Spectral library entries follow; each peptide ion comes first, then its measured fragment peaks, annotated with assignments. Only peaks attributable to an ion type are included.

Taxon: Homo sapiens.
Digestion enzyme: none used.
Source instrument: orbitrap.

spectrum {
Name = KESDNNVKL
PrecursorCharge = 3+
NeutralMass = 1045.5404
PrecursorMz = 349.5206
132.102;45 y1
240.135;47 b2-H2O
241.120;18 b2-NH3
243.171;23 y2-NH3
258.145;20 b2
260.198;100 y2
345.178;22 b3
442.194;14 b4-H2O
460.204;45 b4
574.250;18 b5
}
Chance of being right: 99%